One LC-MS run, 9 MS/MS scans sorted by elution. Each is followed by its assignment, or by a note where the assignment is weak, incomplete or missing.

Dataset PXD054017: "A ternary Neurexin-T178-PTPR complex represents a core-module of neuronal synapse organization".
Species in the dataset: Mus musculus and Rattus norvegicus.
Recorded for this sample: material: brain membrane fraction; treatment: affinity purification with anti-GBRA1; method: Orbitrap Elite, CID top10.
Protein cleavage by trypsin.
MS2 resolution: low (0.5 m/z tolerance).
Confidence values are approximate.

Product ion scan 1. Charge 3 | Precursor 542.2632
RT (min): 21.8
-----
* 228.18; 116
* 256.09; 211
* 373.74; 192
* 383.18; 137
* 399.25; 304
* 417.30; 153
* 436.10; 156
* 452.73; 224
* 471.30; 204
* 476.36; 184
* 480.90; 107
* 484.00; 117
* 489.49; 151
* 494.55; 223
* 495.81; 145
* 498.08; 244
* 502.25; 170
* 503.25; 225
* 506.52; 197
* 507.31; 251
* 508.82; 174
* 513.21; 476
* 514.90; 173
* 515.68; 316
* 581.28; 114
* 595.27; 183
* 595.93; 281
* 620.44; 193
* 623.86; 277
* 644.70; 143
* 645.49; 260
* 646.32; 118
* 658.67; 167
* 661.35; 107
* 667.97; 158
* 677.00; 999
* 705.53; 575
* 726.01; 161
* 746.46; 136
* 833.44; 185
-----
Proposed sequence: (+57.02)-SKYLATASTM(+15.99)DHAR
Assignment confidence: favoured
Close rivals: SK(+57.02)YLATASTM(+15.99)DHAR [outside chance]
The doubt is over which residue is modified.
Annotated peaks for the first candidate: 228.18 y2-H2O, 383.18 y3, 417.30 y7++, 436.10 b3, 452.73 y8++, 494.55 y13+++ or y9-H2O++, 503.25 y9++, 595.27 y11++, 620.44 b5, 645.49 y5, 646.32 y5 M+1, 677.00 y12++, 726.01 b13++, 746.46 y6, 833.44 y7

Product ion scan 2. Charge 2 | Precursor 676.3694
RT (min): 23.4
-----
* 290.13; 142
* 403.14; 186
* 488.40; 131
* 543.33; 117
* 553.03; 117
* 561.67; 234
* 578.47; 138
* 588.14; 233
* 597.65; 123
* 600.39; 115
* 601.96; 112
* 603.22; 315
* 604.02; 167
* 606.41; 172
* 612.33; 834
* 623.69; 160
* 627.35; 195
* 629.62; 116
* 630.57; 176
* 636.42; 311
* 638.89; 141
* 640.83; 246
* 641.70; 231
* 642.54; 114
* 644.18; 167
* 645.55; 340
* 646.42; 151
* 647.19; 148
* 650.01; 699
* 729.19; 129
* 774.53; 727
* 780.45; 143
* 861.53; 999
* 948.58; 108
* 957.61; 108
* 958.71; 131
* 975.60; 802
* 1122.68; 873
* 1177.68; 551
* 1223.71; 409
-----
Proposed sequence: KTFNSVSK(+57.02)IDR
Assignment confidence: probable
Modifications: carbamidomethylation on K8
Annotated peaks: 290.13 y2, 403.14 y3, 488.40 y8++, 553.03 y9-H2O++, 578.47 b5, 612.33 y10++, 774.53 y6, 861.53 y7, 957.61 y8-H2O, 975.60 y8, 1122.68 y9, 1177.68 b10, 1223.71 y10

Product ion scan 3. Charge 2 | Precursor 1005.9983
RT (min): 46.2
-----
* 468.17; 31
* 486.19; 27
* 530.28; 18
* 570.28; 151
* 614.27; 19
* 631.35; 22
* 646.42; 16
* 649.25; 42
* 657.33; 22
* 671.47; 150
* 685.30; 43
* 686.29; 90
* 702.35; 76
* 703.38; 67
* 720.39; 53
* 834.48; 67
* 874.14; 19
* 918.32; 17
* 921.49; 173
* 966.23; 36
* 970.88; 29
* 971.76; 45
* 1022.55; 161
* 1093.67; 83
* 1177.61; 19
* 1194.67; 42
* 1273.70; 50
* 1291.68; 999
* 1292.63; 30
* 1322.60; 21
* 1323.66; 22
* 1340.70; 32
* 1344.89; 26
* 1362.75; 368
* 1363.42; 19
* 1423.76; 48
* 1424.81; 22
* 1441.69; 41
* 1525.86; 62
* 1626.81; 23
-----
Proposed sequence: (+27.99)-KNNTYAPTATSYTPNLAR
Assignment confidence: favoured
Close rivals: K(+27.99)NNTYAPTATSYTPNLAR [outside chance]
The doubt is over which residue is modified.
Protein: Gamma-aminobutyric acid receptor subunit alpha-1 (Gabra1, P62812)
Position in protein: 363-380
Annotated peaks for the first candidate: 468.17 b4-H2O, 486.19 b4, 570.28 y5, 631.35 b5-H2O, 649.25 b5, 671.47 y6, 702.35 b6-H2O, 720.39 b6, 834.48 y7, 921.49 y8, 1022.55 y9, 1093.67 y10, 1194.67 y11, 1273.70 y12-H2O, 1291.68 y12, 1292.63 y12 M+1, 1322.60 b12-H2O, 1323.66 b12-NH3, 1340.70 b12, 1362.75 y13, 1423.76 b13-H2O, 1441.69 b13, 1525.86 y14, 1626.81 y15

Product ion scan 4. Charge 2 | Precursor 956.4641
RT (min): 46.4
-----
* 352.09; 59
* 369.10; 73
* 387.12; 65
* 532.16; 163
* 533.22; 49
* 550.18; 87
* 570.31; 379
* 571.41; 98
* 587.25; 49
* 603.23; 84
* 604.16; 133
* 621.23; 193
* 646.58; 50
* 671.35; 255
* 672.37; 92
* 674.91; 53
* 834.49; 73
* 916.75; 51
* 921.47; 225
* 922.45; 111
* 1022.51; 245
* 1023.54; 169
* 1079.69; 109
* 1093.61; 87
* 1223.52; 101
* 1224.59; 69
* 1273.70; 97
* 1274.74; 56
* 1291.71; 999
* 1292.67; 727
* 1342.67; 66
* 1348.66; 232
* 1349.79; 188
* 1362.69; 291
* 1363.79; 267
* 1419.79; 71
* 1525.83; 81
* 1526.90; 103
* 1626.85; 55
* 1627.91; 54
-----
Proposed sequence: (+57.02)-NNTYAPTATSYTPNLAR
Assignment confidence: favoured
Annotated peaks: 369.10 b3-H2O, 387.12 b3, 532.16 b4-H2O, 550.18 b4, 570.31 y5, 571.41 y5 M+1, 603.23 b5-H2O, 604.16 b5-NH3, 621.23 b5, 646.58 y12++, 671.35 y6, 672.37 y6 M+1, 834.49 y7, 921.47 y8, 922.45 y8 M+1, 1022.51 y9, 1023.54 y9 M+1, 1093.61 y10, 1223.52 b11-H2O, 1273.70 y12-H2O, 1274.74 y12-H2O M+1, 1291.71 y12, 1292.67 y12 M+1, 1342.67 b12, 1362.69 y13, 1363.79 y13 M+1, 1525.83 y14, 1626.85 y15, 1627.91 y15 M+1

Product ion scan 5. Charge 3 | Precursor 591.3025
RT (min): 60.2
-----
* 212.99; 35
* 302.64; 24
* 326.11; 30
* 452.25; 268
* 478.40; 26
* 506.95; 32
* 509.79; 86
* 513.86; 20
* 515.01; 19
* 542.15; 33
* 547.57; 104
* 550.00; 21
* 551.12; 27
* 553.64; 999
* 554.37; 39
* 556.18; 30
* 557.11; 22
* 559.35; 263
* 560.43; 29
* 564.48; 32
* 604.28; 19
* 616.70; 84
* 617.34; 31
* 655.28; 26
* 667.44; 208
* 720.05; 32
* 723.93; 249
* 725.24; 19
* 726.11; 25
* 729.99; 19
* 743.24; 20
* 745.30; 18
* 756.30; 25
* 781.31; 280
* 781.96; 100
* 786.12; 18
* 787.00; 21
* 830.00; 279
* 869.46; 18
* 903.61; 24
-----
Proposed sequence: IPDLTDVN(+0.98)AIDRWSR
Assignment confidence: secure
Modifications: deamidation on N8
Annotated peaks: 302.64 y4++, 326.11 b3, 452.25 y7++, 509.79 y8++, 553.64 y14+++, 559.35 y9++, 616.70 y10++, 655.28 b6, 667.44 y11++, 723.93 y12++, 781.31 y13++, 830.00 y14++, 869.46 b8, 903.61 y7

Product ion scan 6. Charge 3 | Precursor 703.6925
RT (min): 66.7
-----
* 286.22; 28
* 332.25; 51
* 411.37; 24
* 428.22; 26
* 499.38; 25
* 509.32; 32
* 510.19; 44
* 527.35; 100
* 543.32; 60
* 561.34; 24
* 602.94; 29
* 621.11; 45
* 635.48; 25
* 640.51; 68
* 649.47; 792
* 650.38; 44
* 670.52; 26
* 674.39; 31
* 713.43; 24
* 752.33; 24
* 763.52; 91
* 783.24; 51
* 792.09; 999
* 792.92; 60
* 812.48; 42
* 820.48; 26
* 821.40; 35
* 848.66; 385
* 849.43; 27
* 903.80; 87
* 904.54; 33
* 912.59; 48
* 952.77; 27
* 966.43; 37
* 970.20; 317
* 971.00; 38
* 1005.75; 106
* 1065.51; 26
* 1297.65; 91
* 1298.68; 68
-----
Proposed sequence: VADQLWVPDTYFLNDK(+57.02)K
Assignment confidence: uncertain
Close rivals: VADQLWVPDTYFLND(+57.02)KK [outside chance]; VADQLWVPDTYFLNDKK(+57.02) [outside chance]
The doubt is over which residue is modified.
Annotated peaks for the first candidate: 286.22 b3, 332.25 y2, 411.37 y6++, 509.32 b5-H2O, 510.19 b5-NH3, 527.35 b5, 561.34 y4, 649.47 y10++, 674.39 y5, 713.43 b6, 792.09 y12++, 812.48 b7, 821.40 y6, 848.66 y13++, 903.80 y14-H2O++ or y14-NH3++, 912.59 y14++, 966.43 y7-H2O, 970.20 y15++, 1005.75 y16++, 1297.65 y10, 1298.68 y10 M+1

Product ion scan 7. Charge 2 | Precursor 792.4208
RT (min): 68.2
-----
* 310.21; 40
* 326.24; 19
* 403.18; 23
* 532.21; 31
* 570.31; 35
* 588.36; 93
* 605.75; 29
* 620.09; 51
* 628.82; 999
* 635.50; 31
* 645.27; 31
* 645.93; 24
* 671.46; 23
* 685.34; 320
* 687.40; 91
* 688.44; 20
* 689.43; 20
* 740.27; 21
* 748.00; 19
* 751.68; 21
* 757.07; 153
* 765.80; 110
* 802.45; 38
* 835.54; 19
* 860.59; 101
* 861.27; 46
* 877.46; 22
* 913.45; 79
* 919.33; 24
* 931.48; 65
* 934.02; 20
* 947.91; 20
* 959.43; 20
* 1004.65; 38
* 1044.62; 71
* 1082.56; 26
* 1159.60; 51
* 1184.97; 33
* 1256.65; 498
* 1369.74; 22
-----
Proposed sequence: ITIPDLT(+27.99)DVNAIDR
Assignment confidence: probable
Modifications: formylation on T7
Annotated peaks: 310.21 b3-H2O, 403.18 y3, 570.31 y5-H2O, 588.36 y5, 628.82 y11++, 635.50 b6-H2O, 685.34 y12++, 687.40 y6, 688.44 y6 M+1, 802.45 y7, 913.45 y8-H2O, 931.48 y8, 1044.62 y9, 1082.56 a10, 1159.60 y10, 1256.65 y11, 1369.74 y12

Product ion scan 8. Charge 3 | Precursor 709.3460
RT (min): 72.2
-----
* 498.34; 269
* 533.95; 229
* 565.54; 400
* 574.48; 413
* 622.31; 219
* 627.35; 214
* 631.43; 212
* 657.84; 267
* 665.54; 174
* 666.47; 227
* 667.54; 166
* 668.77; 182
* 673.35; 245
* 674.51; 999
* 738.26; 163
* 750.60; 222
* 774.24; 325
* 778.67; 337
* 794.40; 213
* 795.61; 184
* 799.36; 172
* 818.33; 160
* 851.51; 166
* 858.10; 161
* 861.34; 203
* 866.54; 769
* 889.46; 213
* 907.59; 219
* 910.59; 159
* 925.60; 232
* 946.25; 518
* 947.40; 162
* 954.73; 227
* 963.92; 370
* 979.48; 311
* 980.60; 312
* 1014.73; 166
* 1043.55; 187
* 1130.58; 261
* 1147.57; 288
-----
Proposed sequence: VTE(-18.01)QLIEAISNGDFESYTK
Assignment confidence: outside chance
Close rivals: VT(-18.01)EQLIEAISNGDFESYTK [outside chance]; VTEQLIE(-18.01)AISNGDFESYTK [outside chance]
The doubt is over which residue is modified.
Annotated peaks for the first candidate: 498.34 y4, 533.95 b10++, 574.48 y10++, 627.35 y5, 666.47 b6 or y12++, 750.60 b14++, 774.24 y6, 866.54 b8, 889.46 y7, 963.92 y17++, 979.48 b9, 1147.57 y10

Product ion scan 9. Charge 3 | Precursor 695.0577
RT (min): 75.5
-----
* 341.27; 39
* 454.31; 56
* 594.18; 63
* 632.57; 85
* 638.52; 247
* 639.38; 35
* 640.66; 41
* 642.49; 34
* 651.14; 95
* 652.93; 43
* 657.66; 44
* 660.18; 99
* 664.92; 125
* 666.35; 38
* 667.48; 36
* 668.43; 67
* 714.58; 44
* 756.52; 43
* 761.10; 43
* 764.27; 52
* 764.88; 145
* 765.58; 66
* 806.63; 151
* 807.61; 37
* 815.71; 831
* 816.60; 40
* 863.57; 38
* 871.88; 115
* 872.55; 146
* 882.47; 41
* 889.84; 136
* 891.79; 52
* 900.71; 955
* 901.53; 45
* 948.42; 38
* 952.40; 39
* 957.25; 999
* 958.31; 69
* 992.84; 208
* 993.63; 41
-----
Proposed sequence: unassigned